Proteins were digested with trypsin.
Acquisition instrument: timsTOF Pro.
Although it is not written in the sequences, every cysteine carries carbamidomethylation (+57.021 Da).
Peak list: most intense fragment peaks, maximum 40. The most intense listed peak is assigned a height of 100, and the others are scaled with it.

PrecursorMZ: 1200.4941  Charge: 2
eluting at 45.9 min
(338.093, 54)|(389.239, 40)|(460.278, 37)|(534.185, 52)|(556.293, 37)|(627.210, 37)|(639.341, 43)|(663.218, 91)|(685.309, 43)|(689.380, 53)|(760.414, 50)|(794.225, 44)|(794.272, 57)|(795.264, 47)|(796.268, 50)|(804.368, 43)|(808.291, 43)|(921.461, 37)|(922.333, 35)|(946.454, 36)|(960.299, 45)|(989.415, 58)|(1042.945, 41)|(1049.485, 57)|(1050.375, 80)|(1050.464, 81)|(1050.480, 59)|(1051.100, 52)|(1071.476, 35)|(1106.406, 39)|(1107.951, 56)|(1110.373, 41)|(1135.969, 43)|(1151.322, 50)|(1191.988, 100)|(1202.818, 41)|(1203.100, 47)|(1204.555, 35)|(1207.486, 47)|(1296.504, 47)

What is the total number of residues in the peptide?
Residues: 21.

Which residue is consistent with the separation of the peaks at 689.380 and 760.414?
The difference is 71.034, which corresponds to alanine (A), residue mass 71.037.

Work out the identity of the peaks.
y3 (389.239); y4 (460.278); b5 (534.185); b6 (663.218); y6 (689.380); y7 (760.414); b7 (794.272); b8 (922.333); y17-H2O²⁺ (989.415); y9 (1049.485); b9 (1050.375); y9 M+1 (1050.480); precursor-NH3²⁺ (1191.988)

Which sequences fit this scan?
ADMSEEMQQDSVECATQALEK (prob. 99%)

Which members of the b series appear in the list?
b5, b6, b7, b8 and b9.

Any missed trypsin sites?
None.